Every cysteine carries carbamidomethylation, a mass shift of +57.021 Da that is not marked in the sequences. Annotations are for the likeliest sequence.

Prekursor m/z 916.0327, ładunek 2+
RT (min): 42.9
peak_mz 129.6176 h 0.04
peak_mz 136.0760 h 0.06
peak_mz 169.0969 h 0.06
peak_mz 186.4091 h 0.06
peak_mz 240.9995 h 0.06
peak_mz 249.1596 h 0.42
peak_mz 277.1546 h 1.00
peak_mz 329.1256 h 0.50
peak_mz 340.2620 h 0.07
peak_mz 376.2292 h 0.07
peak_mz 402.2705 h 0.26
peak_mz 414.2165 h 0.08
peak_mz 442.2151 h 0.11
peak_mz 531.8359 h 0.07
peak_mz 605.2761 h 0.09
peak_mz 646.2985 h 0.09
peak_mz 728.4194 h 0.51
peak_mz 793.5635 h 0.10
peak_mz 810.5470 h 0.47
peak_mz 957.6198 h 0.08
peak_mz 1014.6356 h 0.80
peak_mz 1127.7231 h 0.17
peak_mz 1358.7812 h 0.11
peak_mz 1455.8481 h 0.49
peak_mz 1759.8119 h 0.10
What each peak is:
y4 402.2705
y8 810.5470
y9 957.6198
y10 1014.6356
y11 1127.7231
y13 1358.7812
y14 1455.8481
y14 2+ 728.4194
b2 277.1546
b3 376.2292
a2 249.1596
internal PA 169.0969
internal PAC 329.1256
internal PACI 442.2151
internal PACIGF 646.2985
immonium Y 136.0760
Peptide: YLVPACIGFPVLVALAK (confidence 99%)
PTMs: only the fixed ones | Elemental formula: C89H143N19O20S | Calculated mass: 1830.0477 Da | Precursor error: +1.7 ppm | Source protein: Signal peptide peptidase (HM13, Q8TCT9) | Protein's organism: Homo sapiens

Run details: The sample was taken from Homo sapiens. Experimental condition: run type: fraction series; strain: MHCC97H; material: cells; health: hepatocellular carcinoma; method: Q Exactive, data-dependent LC-MS/MS; fraction: fraction 24. MS2 fragmentation method: HCD.